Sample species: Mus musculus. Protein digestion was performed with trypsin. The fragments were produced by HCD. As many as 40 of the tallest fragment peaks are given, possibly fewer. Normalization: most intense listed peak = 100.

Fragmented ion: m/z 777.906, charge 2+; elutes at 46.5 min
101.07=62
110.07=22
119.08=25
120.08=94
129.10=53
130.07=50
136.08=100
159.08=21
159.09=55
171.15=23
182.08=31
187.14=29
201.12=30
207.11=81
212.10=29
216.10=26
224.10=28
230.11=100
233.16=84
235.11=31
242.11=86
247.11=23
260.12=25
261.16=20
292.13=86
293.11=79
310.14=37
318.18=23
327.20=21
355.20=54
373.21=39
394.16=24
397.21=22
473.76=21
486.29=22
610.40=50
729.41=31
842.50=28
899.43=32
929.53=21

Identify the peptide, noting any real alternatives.
ASTILKDLSSQTQY [firm]

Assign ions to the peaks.
182.08 [y1]; 310.14 [y2]; 159.08 [b2]; 260.12 [b3]; 373.21 [b4]; 486.29 [b5]; 729.41 [b7]; 842.50 [b8]; 929.53 [b9]; 292.13 [y2-H2O]; 293.11 [y2-NH3]; 394.16 [y3-NH3]; 242.11 [b3-H2O]; 355.20 [b4-H2O]; 101.07 [imm(Q)]; 136.08 [imm(Y)]

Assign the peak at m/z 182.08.
Ion y1 is the peak at m/z 182.08: the last residue (Y), charge 1+.

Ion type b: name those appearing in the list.
b2, b3, b4, b5, b7, b8 and b9.

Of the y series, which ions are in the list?
y1 and y2.

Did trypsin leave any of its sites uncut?
1: after K6.